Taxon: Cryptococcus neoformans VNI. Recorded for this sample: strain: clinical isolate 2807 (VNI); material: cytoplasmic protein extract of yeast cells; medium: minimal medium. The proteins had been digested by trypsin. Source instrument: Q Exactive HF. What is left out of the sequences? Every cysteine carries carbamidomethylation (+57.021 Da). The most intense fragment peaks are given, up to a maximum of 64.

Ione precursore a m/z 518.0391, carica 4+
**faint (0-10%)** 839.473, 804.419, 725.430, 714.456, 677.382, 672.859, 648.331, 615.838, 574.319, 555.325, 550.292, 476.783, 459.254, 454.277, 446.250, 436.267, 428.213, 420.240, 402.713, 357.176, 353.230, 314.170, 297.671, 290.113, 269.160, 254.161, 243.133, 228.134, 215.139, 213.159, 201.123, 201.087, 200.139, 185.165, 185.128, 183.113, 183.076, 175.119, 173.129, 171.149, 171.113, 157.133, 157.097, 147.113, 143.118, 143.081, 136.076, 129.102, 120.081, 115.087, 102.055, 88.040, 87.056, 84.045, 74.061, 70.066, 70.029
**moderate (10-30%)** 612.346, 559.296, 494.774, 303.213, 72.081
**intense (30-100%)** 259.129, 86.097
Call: RPVTTGLNLEAIGVETDKR, secure, 99%
PTMs: none; Elemental formula: C88H153N27O30; Intensity explained: 81%; Bond coverage: 14 of 18; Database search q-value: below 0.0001; From protein: Dihydrolipoyl dehydrogenase (CNAG_07004, J9VKA9); Precursor neutral mass: 2068.127 Da; Residues the ladder does not order: R1-P2, G13-V14, E15-D17
What each peak is: 70.066 imm P, 72.081 imm V, 74.061 imm T, 84.045 imm E-H2O, 86.097 imm L/I, 87.056 imm N, 88.040 imm D, 102.055 imm E, 129.102 GV-CO internal, 143.118 GL-CO internal, 157.097 GV internal, 157.133 AI-CO internal, 171.113 GL internal, 173.129 VT-CO internal, 175.119 y1+, 183.076 EA-H2O internal, 183.113 VT-H2O internal, 185.128 AI internal, 200.139 LN-CO internal, 201.087 EA internal, 201.123 VT internal, 215.139 LE-CO internal, 228.134 LN internal, 243.133 LE internal, 254.161 b2+, 269.160 b5-H2O++, 297.671 b6-H2O++, 303.213 y2+, 314.170 LEA internal, 353.230 b3+, 357.176 NLE internal, 402.713 y7++, 420.240 b8++, 428.213 NLEA internal, 436.267 b4-H2O+, 454.277 b4+, 459.254 y8++, 476.783 b9++, 494.774 y9++, 550.292 y10-H2O++, 555.325 b5+, 559.296 y10++, 612.346 b6+, 615.838 y11++, 648.331 y5+, 672.859 y12++, 725.430 b7+, 804.419 y7+, 839.473 b8+